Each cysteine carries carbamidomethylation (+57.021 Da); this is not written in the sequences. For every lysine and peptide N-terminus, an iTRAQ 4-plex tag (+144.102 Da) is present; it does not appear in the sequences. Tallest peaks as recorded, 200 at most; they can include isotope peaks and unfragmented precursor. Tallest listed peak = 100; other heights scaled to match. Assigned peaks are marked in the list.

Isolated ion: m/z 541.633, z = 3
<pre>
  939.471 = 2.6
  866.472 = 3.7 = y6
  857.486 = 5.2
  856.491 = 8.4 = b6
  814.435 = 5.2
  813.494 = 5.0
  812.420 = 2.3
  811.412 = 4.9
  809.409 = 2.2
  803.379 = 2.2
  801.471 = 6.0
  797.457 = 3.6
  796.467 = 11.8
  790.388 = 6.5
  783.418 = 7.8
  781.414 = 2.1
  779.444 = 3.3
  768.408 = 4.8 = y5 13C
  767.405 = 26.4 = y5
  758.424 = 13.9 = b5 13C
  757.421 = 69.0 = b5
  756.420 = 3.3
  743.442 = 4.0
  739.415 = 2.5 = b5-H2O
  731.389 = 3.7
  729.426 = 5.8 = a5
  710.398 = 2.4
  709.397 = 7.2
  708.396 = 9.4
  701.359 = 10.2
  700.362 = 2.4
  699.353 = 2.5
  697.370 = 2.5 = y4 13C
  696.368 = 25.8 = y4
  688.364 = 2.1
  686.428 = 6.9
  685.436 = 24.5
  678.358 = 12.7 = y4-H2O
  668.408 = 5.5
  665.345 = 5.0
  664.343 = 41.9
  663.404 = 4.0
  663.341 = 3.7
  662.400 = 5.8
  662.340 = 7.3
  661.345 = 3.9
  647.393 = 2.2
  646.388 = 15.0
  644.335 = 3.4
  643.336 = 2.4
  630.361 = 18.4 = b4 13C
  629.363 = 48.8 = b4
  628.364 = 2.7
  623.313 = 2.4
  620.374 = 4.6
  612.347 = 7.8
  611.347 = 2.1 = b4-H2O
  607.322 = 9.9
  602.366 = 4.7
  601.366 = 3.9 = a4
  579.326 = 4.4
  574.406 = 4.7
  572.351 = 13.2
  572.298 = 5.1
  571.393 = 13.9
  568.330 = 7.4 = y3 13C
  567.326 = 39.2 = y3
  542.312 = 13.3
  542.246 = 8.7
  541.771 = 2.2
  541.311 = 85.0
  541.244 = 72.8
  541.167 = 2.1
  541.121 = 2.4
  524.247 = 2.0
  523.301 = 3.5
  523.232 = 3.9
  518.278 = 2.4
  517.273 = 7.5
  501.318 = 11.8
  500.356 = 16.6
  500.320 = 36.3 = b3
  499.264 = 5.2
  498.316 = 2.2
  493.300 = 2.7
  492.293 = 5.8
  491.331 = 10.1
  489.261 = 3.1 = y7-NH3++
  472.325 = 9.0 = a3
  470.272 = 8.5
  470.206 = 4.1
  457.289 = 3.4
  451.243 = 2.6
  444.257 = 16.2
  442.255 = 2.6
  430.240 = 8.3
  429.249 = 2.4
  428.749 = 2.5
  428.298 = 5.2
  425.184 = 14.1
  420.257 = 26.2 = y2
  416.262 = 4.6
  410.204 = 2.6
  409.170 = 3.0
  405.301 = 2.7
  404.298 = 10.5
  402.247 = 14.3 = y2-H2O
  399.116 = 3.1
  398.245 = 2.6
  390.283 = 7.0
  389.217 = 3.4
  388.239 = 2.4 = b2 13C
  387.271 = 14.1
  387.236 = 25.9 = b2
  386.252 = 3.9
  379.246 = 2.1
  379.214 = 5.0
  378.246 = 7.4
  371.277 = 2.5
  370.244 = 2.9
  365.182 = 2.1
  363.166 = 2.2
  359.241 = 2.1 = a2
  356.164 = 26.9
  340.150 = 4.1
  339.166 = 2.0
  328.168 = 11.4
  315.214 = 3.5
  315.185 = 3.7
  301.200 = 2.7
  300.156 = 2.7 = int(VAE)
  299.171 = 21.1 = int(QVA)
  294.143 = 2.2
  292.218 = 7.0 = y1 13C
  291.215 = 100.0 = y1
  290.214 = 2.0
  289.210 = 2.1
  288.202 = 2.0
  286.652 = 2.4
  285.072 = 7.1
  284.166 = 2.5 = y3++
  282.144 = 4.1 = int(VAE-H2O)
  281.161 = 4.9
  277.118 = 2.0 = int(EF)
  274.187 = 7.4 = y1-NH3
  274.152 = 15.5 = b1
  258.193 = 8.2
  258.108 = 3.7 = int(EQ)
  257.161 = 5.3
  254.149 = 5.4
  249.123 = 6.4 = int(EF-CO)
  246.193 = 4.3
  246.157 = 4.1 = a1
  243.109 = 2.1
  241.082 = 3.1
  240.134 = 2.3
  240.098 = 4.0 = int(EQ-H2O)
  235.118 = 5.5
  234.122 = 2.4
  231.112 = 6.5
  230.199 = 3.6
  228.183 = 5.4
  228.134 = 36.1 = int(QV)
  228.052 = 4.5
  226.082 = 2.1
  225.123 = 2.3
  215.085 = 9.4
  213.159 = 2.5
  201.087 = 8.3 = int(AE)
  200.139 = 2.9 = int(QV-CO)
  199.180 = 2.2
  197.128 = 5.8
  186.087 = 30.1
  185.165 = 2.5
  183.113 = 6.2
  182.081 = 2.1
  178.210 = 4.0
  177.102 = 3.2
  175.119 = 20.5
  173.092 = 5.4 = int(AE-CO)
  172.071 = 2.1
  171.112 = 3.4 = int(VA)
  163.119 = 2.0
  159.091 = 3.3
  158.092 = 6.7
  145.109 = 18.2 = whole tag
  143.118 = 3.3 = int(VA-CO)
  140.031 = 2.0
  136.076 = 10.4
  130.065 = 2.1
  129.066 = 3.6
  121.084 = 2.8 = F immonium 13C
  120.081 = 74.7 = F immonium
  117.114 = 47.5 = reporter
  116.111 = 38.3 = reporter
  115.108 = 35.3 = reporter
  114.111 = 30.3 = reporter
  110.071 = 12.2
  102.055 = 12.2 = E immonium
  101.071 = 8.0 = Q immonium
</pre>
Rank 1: ELLEQVAEFEK (secure, 99%)
Modifications: only the fixed ones
Formula: C68[13C]6H119N15[15N]2O23
Matched intensity: 48%

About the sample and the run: The origin of the sample is Mus musculus. The sample: material: sperm; itraq mix: Cmtm4 knockout and wild type. The proteins had been digested by trypsin. Tandem mass spectra were obtained on Q Exactive.